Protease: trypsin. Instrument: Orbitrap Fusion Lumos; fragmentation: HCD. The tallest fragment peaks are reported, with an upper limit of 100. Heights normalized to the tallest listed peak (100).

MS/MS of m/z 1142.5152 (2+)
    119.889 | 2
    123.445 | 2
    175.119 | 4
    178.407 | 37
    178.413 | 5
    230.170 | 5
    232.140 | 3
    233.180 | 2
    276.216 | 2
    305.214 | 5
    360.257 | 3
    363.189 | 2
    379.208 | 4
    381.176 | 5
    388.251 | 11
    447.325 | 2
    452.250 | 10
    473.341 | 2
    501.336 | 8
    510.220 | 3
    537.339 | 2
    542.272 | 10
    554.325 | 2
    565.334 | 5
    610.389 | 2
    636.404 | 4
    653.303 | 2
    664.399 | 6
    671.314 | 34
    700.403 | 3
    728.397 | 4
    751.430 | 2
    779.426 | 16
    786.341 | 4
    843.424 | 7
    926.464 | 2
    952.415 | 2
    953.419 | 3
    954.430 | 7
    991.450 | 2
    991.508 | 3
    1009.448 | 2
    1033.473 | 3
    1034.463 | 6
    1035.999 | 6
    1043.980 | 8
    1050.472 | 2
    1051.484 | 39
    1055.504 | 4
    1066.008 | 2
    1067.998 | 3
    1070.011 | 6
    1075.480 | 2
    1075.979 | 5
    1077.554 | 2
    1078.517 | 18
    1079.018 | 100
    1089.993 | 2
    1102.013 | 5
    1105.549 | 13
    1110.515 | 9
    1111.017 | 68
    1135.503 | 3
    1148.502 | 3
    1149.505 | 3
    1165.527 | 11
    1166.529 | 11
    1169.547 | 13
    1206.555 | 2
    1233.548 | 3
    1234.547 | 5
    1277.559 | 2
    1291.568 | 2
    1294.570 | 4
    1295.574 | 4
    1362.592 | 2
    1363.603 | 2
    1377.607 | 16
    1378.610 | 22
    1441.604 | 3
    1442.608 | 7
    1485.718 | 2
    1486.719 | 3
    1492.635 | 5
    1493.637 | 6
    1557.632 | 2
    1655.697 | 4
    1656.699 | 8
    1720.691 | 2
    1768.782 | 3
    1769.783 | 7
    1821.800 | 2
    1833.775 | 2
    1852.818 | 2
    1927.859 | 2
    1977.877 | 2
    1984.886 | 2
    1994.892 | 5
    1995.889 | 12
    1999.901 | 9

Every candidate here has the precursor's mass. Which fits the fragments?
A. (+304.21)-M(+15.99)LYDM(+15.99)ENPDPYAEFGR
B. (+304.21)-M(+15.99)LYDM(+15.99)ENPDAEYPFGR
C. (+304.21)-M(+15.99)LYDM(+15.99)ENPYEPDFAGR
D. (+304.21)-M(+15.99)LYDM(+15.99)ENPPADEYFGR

Candidate D.

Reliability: 99%
Peak identities:
1051.484	y9
671.314	y5
1378.610	y12-CH4SO M+1
779.426	b4-CH4SO
1377.607	y12-CH4SO
1169.547	b7-CH4SO
1166.529	y10 M+1
1165.527	y10
542.272	y4
452.250	b1
1110.515	precursor-CH4SO^2
501.336	b2-CH4SO
843.424	b4
954.430	y8
1769.783	y15-CH4SO M+1
664.399	b3-CH4SO
1493.637	y13-CH4SO M+1
1034.463	y9-NH3
381.176	int(PPAD)
565.334	b2
1492.635	y13-CH4SO
305.214	whole tag
1295.574	y11 M+1
175.119	y1
1055.504	b6-CH4SO
728.397	b3
786.341	y6
379.208	y3
1294.570	y11
1655.697	y14-CH4SO
1768.782	y15-CH4SO
1149.505	y10-NH3 M+1
1441.604	y12
1148.502	y10-NH3
1233.548	b7
232.140	y2
510.220	int(PPADE)
1033.473	y9-H2O
700.403	a3
537.339	a2
653.303	y5-H2O
926.464	b5-CH4SO